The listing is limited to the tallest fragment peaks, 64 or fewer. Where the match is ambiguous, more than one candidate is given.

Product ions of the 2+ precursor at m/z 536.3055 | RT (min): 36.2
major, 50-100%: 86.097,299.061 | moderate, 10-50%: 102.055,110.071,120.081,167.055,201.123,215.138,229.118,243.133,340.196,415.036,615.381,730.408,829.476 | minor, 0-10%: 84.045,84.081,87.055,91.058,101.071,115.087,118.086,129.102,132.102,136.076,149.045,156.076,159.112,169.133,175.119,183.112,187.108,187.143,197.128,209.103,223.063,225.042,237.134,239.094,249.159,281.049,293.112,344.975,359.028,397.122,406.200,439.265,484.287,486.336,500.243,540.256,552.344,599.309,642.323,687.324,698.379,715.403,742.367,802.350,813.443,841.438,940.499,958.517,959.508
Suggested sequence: LEVDERVVL - 99%
Monoisotopic mass: 1070.5972 Da; Species: Homo sapiens
Annotated peaks: 84.045 imm(E-H2O), 86.097 imm(L/I), 102.055 imm(E), 132.102 y1+, 201.123 internal EV-CO, 215.138 a2+, 229.118 internal EV, 243.133 b2+, 484.287 internal ERVV, 486.336 y4+, 500.243 internal VDER, 615.381 y5+, 730.408 y6+, 742.367 b6+, 813.443 a7+, 829.476 y7+, 841.438 b7+, 940.499 b8+, 958.517 y8+

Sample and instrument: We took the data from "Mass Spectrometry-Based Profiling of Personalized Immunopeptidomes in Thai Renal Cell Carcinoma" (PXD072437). Sample from Homo sapiens. Experimental condition: material: kidney tumour tissue; clinical group: renal cell carcinoma; extract: HLA class I immunopeptides (W6/32 immunoprecipitation); fraction: 4. Data were acquired on peptides that had not been treated with a protease. Acquired on Q Exactive HF.